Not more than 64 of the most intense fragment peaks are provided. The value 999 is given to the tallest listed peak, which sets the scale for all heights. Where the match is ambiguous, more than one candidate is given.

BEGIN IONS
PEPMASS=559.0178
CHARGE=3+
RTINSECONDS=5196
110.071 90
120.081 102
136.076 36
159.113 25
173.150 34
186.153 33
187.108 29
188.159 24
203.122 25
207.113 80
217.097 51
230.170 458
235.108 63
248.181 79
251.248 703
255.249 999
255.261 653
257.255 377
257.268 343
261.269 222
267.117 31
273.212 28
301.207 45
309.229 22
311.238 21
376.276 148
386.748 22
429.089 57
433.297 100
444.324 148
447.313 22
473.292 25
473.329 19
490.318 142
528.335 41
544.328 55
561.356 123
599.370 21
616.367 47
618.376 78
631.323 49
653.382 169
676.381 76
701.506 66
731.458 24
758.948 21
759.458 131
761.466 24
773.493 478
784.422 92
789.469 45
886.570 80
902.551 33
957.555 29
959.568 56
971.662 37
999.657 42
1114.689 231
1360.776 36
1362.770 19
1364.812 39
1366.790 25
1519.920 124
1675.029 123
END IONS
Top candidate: (+229.16)-AK(+229.16)DLLDQGK(+229.16)
Confidence: 99%
PTMs: a TMT 6/10/11-plex tag on the N-terminus, a TMT 6/10/11-plex tag on K2 and a TMT 6/10/11-plex tag on K9
Elemental formula: C66[13C]12H134N15[15N]3O21
Theoretical neutral mass: 1674.0285 Da
Bond coverage: 7 of 8
From protein: Phosphoglucomutase 2 (A0A3Q2G2J3)
Protein's organism: Cyprinodon variegatus
Precursor neutral mass: 1674.032 Da
Annotation:
- 773.493: b(3)+
- 230.170: intact tag
- 1114.689: b(6)+
- 376.276: y(1)+
- 1675.029: precursor+
- 561.356: y(3)+
- 433.297: y(2)+
- 886.570: b(4)+
- 676.381: y(4)+
- 544.328: y(3)-NH3+
- 301.207: b(1)+
- 789.469: y(5)+
- 999.657: b(5)+
- 971.662: a(5)+
- 902.551: y(6)+
- 273.212: a(1)+

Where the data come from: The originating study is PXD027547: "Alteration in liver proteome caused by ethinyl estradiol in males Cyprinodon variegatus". Sample: Cyprinodon variegatus. Recorded for this sample: run type: fraction series; material: liver; sex: male; TMT mix: 5 ethinyl estradiol 100 ng/L pools and 5 solvent control (DMSO) pools; time: 7 days exposure. Proteins were proteolysed with trypsin. Data acquired on LTQ Orbitrap Elite.